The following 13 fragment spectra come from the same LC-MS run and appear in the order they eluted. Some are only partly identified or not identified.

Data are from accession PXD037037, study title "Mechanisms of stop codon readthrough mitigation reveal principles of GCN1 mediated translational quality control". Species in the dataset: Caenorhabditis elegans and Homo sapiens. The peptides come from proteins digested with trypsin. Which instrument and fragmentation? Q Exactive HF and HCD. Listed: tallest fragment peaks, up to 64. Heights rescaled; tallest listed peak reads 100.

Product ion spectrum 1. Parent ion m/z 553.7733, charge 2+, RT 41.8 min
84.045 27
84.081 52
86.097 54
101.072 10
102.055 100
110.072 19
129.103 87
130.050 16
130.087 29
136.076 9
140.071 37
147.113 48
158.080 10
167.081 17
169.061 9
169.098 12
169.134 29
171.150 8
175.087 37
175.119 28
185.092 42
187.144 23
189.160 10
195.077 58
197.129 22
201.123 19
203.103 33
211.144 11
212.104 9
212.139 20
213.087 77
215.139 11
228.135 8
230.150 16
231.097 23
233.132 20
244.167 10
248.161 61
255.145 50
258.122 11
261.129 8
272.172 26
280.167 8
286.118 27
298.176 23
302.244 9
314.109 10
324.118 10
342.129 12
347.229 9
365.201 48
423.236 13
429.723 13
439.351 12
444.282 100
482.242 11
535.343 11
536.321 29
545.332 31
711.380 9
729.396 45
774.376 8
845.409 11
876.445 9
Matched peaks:
imm(E-H2O)	84.05
imm(K-NH3)	84.08
a1	102.06
y1-H2O	129.10
y1-NH3	130.09
y1	147.11
a2	203.10
b2-H2O	213.09
y2-H2O	230.15
b2	231.10
y2	248.16
int. TPV-H2O	280.17
int. TPV	298.18
b3-H2O	342.13
y3	347.23
y6-H2O 2+	365.20
y7-H2O 2+	429.72
y4	444.28
y5	545.33
y6-H2O	729.40
y7	876.45
Match: ETEW(ox)TPVTK 75%

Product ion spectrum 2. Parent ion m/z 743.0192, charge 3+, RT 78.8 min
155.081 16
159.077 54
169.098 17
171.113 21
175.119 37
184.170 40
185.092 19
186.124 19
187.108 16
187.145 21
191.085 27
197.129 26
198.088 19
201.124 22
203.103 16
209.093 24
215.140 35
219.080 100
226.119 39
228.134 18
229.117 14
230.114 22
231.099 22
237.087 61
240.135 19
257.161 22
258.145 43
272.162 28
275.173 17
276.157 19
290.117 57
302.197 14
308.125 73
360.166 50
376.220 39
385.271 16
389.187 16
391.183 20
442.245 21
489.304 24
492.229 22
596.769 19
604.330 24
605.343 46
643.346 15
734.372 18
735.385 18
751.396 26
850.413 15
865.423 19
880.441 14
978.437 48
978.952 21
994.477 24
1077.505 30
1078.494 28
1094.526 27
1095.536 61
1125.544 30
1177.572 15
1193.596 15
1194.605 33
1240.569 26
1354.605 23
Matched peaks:
b2	159.08
y2-H2O	257.16
y2-NH3	258.15
b3	272.16
y2	275.17
y3	376.22
y4	489.30
y5	604.33
y6-NH3	734.37
y6	751.40
y7	880.44
y17 2+	978.44
y10	1125.54
Match: SALTEEGK(cm)NNGSTEFDLTQK 35%

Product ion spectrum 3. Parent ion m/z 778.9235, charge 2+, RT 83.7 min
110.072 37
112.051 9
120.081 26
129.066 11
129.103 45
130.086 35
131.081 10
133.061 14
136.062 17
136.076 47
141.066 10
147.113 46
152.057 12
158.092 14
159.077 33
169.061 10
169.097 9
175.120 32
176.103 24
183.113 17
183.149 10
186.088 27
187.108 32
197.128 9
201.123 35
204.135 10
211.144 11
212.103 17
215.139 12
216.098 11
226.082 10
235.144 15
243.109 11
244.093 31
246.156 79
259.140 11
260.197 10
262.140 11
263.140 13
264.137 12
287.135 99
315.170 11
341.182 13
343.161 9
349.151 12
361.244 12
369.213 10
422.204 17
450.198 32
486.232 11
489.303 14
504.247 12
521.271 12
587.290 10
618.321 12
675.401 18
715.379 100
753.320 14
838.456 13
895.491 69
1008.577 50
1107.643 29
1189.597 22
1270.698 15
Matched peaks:
y1-H2O	129.10
y1-NH3	130.09
a2	131.08
imm(Y)	136.08
b2-H2O	141.07
y1	147.11
b2	159.08
a3	259.14
y2	260.20
b3	287.14
int. GQY	349.15
y3	361.24
a4	422.20
b4	450.20
y4	489.30
y5	675.40
y6	838.46
y7	895.49
y8	1008.58
y9	1107.64
y10	1270.70
Match: TGQYVLGYK(cm)QTLK 75%

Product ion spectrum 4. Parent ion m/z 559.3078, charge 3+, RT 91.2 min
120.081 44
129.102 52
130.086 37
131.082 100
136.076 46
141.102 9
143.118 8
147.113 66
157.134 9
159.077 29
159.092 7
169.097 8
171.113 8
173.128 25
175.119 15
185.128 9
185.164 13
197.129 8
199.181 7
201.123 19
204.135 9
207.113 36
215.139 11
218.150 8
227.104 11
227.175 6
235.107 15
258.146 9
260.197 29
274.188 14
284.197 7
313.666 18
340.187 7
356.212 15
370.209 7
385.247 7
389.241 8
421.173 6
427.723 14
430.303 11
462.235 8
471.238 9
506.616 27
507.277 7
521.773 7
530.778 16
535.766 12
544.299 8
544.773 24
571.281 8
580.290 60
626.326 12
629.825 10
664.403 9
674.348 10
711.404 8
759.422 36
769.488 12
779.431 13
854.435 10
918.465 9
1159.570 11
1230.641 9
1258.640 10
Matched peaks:
imm(F)	120.08
y1-H2O	129.10
y1-NH3	130.09
a2	131.08
y1	147.11
b2	159.08
y2	260.20
int. AVI	284.20
int. DSFA	421.17
y4	430.30
y13 3+	506.62
b6-H2O	580.29
int. PARDK(cm)	626.33
y6	664.40
y13 2+	759.42
y7	779.43
Match: SAPARDK(cm)LDSFAVIK 35%

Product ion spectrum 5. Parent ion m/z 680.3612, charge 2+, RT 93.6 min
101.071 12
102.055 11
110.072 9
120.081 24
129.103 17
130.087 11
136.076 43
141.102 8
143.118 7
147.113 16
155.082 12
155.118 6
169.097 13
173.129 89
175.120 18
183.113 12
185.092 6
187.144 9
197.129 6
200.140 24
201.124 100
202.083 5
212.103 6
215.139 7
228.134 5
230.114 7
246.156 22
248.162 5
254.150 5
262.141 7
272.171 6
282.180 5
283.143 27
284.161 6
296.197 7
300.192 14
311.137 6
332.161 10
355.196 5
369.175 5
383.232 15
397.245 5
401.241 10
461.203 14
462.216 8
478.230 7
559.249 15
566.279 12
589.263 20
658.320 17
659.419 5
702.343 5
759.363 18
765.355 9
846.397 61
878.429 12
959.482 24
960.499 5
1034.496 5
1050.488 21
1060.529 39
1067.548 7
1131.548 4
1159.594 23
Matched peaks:
a2	173.13
y1	175.12
b2-H2O	183.11
int. TL-CO	187.14
int. TL-H2O	197.13
b2	201.12
int. TL	215.14
y2	246.16
b3-H2O	282.18
b3	300.19
b4-H2O	383.23
b4	401.24
y5	559.25
y6	658.32
y7	759.36
y8	846.40
y9	959.48
y10	1060.53
y11	1159.59
Match: TVVTLSTVTD(-h2o)DAR 40% or TVVTLSTVTDD(-h2o)AR 40% or TVVTLSTVT(-h2o)DDAR 10%
These differ only in where the modification sits.

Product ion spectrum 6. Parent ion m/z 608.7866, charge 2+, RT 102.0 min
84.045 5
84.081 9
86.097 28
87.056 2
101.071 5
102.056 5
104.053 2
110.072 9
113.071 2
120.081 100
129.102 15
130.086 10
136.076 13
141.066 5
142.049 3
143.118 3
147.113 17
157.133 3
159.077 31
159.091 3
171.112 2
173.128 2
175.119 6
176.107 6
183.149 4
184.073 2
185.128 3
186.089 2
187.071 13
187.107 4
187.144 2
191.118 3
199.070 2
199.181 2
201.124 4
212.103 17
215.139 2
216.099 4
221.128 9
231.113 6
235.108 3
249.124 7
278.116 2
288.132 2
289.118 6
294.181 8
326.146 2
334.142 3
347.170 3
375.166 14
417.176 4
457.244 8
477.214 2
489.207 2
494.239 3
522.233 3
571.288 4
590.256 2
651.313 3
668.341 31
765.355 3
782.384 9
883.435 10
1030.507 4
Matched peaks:
imm(K-NH3)	84.08
imm(N)	87.06
imm(F)	120.08
y1-H2O	129.10
y1-NH3	130.09
imm(Y)	136.08
y1	147.11
a2	159.08
b2	187.07
int. NP	212.10
int. TN	216.10
int. FT-CO	221.13
int. FT-H2O	231.11
int. FT	249.12
int. NY	278.12
y2	294.18
int. NPN	326.15
b3	334.14
int. PNY	375.17
b4-H2O	417.18
y3	457.24
int. NPNY	489.21
int. PNYF	522.23
y4	571.29
y5-NH3	651.31
y5	668.34
y6-NH3	765.36
y6	782.38
y7	883.44
y8	1030.51
Match: N(deam)AFTNPNYFK 98%

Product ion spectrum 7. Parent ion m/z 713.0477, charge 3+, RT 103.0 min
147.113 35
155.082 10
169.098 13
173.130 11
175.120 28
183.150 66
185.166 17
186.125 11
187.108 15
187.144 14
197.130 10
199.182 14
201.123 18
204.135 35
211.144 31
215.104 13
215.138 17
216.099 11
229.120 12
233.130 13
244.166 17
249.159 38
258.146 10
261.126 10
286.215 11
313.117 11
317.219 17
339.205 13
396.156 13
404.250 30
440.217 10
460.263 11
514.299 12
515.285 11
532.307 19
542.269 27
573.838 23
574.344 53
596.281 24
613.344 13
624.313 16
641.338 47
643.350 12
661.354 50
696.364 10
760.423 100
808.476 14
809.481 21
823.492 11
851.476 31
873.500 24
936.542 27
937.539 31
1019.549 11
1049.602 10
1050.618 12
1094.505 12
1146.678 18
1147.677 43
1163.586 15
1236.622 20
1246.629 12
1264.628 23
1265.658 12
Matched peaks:
y1	147.11
int. SL-CO	173.13
int. PI-CO	183.15
y2-H2O	186.13
a2	187.11
int. IT-CO	187.14
int. VP	197.13
int. SL	201.12
y2	204.14
int. PI	211.14
b2	215.10
int. IT	215.14
int. NT	216.10
int. VE	229.12
y5-NH3 2+	258.15
int. TD(-h2o)N	313.12
y3	317.22
y4	404.25
y5-H2O	514.30
y5-NH3	515.29
y5	532.31
b5	542.27
a6	613.34
b6-NH3	624.31
b6	641.34
y6-H2O	643.35
y6	661.35
y7	760.42
b8	851.48
y8	873.50
b11	1163.59
b12-H2O	1246.63
b12	1264.63
Match: VDGNRVPITD(-h2o)NTIVEQSLGK 65% or VDGNRVPIT(-h2o)DNTIVEQSLGK 20%
These differ only in where the modification sits.

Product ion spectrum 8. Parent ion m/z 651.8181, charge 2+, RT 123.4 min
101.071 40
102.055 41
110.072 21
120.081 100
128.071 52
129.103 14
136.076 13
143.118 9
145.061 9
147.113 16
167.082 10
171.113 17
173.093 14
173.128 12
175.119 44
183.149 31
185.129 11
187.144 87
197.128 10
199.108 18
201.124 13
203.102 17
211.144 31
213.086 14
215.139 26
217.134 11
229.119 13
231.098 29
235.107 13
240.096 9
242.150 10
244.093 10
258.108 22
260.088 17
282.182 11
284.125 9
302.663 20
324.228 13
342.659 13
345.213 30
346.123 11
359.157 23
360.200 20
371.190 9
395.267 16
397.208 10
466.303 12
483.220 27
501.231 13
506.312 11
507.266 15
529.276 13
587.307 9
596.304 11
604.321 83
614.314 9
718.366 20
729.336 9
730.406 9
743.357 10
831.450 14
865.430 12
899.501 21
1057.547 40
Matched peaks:
imm(E)	102.06
imm(H)	110.07
imm(F)	120.08
y1	175.12
y4	506.31
y9 2+	529.28
y6	730.41
y7	831.45
y9	1057.55
Match: NMPETSHFLAR 80%

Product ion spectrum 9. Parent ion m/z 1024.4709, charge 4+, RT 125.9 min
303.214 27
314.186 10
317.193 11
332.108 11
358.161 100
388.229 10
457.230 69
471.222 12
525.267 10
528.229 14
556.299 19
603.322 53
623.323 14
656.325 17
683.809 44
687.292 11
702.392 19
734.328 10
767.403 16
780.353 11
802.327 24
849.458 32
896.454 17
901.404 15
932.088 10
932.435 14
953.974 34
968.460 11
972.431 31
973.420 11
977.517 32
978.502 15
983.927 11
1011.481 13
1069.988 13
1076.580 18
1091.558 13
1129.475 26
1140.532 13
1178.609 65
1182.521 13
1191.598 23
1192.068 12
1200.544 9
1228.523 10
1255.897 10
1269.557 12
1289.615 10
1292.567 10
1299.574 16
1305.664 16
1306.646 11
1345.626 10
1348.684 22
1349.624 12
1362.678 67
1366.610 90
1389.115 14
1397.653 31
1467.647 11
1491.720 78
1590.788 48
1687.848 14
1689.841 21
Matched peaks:
y2	303.21
int. TDD	332.11
int. PPFE	471.22
int. PLSDD	528.23
int. PLSDDK	656.33
y11 2+	683.81
y12 2+	734.33
y6	767.40
b7-H2O	780.35
y7	896.45
y24 3+	932.09
y8	1011.48
y18 2+	1069.99
b10	1129.48
y9	1140.53
y20-H2O 2+	1182.52
a11	1200.54
b11	1228.52
y33 3+	1255.90
y10	1269.56
y22 2+	1292.57
b12	1299.57
y11	1366.61
y24-NH3 2+	1389.12
y24 2+	1397.65
y12	1467.65
b14-H2O	1491.72
Match: EPTPPFETDDVAPLSDDKPQFGNQTPEEDETTFDRK picked at isotope +2 90%

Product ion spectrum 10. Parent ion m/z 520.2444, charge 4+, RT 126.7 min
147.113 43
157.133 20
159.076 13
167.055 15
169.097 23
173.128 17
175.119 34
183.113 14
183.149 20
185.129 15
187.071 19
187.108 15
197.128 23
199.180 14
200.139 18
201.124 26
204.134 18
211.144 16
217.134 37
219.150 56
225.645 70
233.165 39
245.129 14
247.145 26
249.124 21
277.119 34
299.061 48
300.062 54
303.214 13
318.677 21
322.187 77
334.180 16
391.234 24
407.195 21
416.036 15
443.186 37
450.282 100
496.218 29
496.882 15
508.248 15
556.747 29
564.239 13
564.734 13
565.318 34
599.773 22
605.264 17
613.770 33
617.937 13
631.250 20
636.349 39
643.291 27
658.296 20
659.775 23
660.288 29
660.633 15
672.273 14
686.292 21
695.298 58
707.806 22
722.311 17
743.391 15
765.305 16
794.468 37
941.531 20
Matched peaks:
y1	147.11
y3-NH3 2+	217.13
a2	219.15
y3 2+	225.65
b2	247.15
y2	303.21
y5 2+	318.68
y3	450.28
y5	636.35
Match: VFEVSLGDLNNSEADFRK + a calcium ion in place of two protons (+37.947 Da) (site open) 40%

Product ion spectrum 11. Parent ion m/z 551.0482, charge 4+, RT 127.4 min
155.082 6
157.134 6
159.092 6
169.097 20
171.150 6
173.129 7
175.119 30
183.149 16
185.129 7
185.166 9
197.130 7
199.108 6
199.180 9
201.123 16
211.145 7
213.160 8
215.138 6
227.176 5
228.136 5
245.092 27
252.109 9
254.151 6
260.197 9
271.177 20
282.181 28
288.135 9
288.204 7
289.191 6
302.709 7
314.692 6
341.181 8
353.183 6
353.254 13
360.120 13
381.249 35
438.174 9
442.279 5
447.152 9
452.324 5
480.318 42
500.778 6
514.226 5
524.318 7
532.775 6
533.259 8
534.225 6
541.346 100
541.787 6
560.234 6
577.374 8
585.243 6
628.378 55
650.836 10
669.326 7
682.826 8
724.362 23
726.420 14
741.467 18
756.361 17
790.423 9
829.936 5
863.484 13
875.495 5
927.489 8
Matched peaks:
b2	169.10
y1	175.12
b3	282.18
a4	353.25
b4	381.25
int. GDQH	438.17
y4-CH4SO	442.28
a5	452.32
b5	480.32
y9-CH4SO 2+	500.78
y9 2+	532.78
y5-CH4SO	541.35
b6	577.37
y12 2+	682.83
y13-CH4SO 2+	724.36
y13 2+	756.36
y7	790.42
y8-CH4SO	863.48
y8	927.49
Match: PAIVVPIFGDQHHNAVM(ox)LAR 99%

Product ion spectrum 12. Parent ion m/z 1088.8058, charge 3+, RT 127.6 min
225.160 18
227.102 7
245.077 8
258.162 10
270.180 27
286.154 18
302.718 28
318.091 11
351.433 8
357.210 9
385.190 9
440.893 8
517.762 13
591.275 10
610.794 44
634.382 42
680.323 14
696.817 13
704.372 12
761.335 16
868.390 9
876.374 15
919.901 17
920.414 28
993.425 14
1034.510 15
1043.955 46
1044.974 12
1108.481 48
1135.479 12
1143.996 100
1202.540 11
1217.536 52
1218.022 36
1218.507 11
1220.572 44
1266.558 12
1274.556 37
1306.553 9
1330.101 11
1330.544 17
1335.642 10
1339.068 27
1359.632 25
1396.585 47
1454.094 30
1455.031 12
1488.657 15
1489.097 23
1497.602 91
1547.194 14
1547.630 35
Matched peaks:
int. DE	245.08
b3	270.18
int. SDD	318.09
b4	357.21
y11 2+	517.76
y13 2+	610.79
y5	634.38
y15 2+	696.82
y16 2+	761.34
y18 2+	876.37
y19 2+	919.90
y20 2+	993.43
y11	1034.51
y21 2+	1043.96
y22 2+	1108.48
y23-NH3 2+	1135.48
y23 2+	1144.00
y24 2+	1217.54
y13	1220.57
y25 2+	1274.56
y26-NH3 2+	1330.54
y26 2+	1339.07
y27 2+	1396.59
y28 2+	1454.09
y29-NH3 2+	1489.10
y29 2+	1497.60
Match: GLVSDDENFAETFSTEEGDGEGGGGGDFVGRR picked at isotope +1 99%

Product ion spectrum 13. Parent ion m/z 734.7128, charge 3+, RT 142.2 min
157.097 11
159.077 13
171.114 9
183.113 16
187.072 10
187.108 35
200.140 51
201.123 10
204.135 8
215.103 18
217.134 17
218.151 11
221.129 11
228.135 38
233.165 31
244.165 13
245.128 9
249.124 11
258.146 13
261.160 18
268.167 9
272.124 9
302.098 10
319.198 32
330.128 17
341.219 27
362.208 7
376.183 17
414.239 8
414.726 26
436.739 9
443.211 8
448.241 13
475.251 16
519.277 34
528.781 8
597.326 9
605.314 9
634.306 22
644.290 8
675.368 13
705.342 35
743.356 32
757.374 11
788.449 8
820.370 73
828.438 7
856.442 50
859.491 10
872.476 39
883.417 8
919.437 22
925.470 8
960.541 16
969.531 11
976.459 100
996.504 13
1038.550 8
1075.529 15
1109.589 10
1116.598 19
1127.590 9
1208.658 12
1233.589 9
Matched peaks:
int. VG	157.10
int. SA	159.08
int. AV	171.11
int. DA	187.07
a2	187.11
y2-H2O	200.14
y2-NH3	201.12
b2	215.10
y2	218.15
int. NI	228.14
int. SAV	258.15
int. GVD	272.12
int. DAD	302.10
y3	319.20
b3	330.13
int. NIL	341.22
int. LK(cm)N	414.24
b4	443.21
y4	448.24
y5	519.28
b9 2+	528.78
y6	634.31
y7	705.34
b6	743.36
y8	820.37
b7	856.44
y9	919.44
b8	969.53
y10	976.46
b9-H2O	1038.55
y11	1075.53
b10-H2O	1109.59
b10	1127.59
b11-H2O	1208.66
y13	1233.59
Match: VDDLK(cm)NILSAVGVDADAETAK 75%